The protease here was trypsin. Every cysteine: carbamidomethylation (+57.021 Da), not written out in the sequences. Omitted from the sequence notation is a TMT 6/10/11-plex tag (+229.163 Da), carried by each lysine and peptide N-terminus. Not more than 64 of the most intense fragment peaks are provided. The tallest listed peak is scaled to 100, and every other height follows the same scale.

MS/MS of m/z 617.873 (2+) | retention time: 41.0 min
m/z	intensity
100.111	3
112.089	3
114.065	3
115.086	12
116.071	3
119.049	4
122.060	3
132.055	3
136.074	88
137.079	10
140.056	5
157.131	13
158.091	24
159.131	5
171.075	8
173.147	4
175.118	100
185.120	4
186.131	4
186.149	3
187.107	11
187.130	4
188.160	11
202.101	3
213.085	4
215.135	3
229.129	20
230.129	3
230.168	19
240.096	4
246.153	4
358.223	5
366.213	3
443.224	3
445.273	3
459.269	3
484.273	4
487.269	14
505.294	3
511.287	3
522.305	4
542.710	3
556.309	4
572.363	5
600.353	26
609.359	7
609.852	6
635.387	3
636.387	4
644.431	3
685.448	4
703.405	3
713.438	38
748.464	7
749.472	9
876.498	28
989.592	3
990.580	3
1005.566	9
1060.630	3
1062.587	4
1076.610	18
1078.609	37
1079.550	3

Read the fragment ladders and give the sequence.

Precursor: m/z 617.873; charge: 2+; neutral mass: 1233.731 Da.

Starting from water plus a proton (19.018), the y series reads from the C-terminus:
y1 175.118: +156.100 = R
y2 246.153: +71.035 = A
y4 522.305: +276.152 = a gap (could be L/I + Y, in either order)
y5 635.387: +113.082 = L/I
y6 748.464: +113.077 = L/I
Interval from the last y ion to the full peptide (MH+): 486.27 = a gap (could be A + W, or E + Q, after taking off the terminal +229.16, in either order)

b ions read from the N-terminal end; the starting point is a proton (1.007):
b1 358.223: +357.216 = Q with the terminal +229.16
b2 487.269: +129.046 = E
b3 600.353: +113.084 = L/I
b4 713.438: +113.085 = L/I
b5 876.498: +163.060 = Y
b6 989.592: +113.094 = L/I
b7 1060.630: +71.038 = A
The last b ion falls 156.10 short of MH+ minus water, which corresponds to R

QELLYLAR is the matched peptide, and its calculated mass is 1233.728 Da. The masses do not tell L from I, so that choice is not read from the ladders.

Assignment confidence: confident, 99%
Identified fragments:
175.118 → y1
246.153 → y2
522.305 → y4
635.387 → y5
748.464 → y6
358.223 → b1
487.269 → b2
600.353 → b3
713.438 → b4
876.498 → b5
989.592 → b6
1060.630 → b7
158.091 → y1-NH3
229.129 → y2-NH3
459.269 → a2
572.363 → a3
609.359 → p-NH3^2
136.074 → immonium Y
230.168 → whole tag